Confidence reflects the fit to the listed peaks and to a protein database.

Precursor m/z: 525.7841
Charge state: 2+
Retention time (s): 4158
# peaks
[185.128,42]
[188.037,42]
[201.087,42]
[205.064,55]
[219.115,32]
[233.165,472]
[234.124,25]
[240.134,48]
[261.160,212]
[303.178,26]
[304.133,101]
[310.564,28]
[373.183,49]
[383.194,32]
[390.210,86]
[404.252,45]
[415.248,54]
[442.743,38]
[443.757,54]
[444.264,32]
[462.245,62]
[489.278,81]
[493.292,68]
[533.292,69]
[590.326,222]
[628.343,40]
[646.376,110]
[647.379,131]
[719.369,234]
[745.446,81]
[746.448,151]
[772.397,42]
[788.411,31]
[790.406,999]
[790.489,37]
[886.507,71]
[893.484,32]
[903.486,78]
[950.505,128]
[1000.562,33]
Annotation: y2 at 303.18; y3 at 390.21; y4 at 489.28; y5 at 590.33; y6 at 719.37; y7 at 790.41; y8 at 903.49; b2 at 261.16; y3-17 at 373.18; y7-18 at 772.40; a2 at 233.17; int LA at 185.13; int AE at 201.09
Best match: FLAETVSQR (0.99)
Calculated mass: 1049.5506 Da | Precursor mass error: +2.9 ppm | Intensity explained: 61% | Bonds covered: 7 of 8 | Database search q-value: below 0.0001 | Source protein: Iron-sulfur cluster-binding protein (CT2146, Q8KAL0) | Residues: 60-68 | Species: Chlorobaculum tepidum | Neutral mass: 1049.554 Da
Likely also present: VGM(ox)VLEGTVK, 2+, precursor 524.79. Ions: b3 at 304.13; y4 at 404.25; y5 at 533.29; y6 at 646.38; y7 at 745.45

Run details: The sample was obtained from Chlorobaculum tepidum TLS. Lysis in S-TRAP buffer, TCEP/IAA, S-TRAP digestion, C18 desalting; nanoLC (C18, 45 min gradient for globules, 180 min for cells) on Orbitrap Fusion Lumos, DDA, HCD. Experimental condition: material: whole cell lysate; time: 40 hours post incubation. The protease here was trypsin. Precursors were fragmented using HCD.